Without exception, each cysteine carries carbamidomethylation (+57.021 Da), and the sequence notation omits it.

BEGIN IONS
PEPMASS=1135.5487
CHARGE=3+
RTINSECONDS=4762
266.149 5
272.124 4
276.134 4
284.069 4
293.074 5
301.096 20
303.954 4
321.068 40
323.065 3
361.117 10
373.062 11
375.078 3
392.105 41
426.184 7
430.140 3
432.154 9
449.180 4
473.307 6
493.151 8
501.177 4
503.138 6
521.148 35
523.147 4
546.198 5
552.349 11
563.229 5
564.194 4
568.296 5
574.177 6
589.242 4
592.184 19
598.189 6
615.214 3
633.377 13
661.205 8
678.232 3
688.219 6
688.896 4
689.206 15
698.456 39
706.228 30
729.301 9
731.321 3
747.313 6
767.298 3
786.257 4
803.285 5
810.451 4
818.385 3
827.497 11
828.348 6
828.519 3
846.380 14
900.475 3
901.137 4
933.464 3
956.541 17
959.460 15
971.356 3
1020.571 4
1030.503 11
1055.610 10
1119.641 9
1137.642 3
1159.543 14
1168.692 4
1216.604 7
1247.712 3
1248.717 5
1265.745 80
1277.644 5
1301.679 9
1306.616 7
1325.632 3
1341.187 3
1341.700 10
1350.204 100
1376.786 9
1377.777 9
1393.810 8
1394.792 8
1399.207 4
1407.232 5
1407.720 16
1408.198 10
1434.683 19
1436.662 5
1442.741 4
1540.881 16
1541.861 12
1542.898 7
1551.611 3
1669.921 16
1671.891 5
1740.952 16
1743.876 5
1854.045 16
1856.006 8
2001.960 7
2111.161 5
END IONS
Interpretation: CCAEANPPACYGTVLAEFQPLVEEPKNLVK
ID confidence: 99%
Mods: only the fixed ones; Elemental formula: C149H234N38O47S3; Calculated monoisotopic mass: 3403.6251 Da; Error: -0.2 ppm; Matched intensity: 67%; Cleavages seen: 19 of 29; Taxon: Mus musculus
Peak assignments: 1350.204 [y24^2], 1265.745 [y11], 392.105 [b3], 321.068 [b2], 698.456 [y6], 521.148 [b4], 706.228 [b6], 592.184 [b5], 956.541 [y8], 1740.952 [y15], 1669.921 [y14], 1854.045 [y16], 1540.881 [y13], 689.206 [b6-NH3], 633.377 [y11^2], 827.497 [y7], 552.349 [int. PKNLV], 361.117 [int. CAE], 1055.610 [y9], 1341.700 [y24-NH3^2], 1301.679 [y23^2], 432.154 [int. CAEA], 1377.777 [y12-NH3 M+1], 1376.786 [y12-NH3], 1393.810 [y12], 493.151 [a4], 688.219 [b6-H2O], 503.138 [b4-H2O], 473.307 [y4], 574.177 [b5-H2O], 803.285 [b7], 266.149 [int. PPA], 293.074 [a2], 2111.161 [y19], 568.296 [int. PLVEE], 1407.232 [y25^2], 1248.717 [y11-NH3], 688.896 [y12-NH3^2], 589.242 [int. PPACY], 1442.741 [y26^2], 564.194 [a5], 272.124 [int. AEA], 1168.692 [y10], 276.134 [int. FQ], 786.257 [b7-NH3], 678.232 [a6], 1551.611 [b14]

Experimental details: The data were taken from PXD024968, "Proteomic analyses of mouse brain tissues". Species sampled: Mus musculus. Proteolysis: trypsin. The fragmentation method was HCD, and the measurements were made on Q Exactive HF.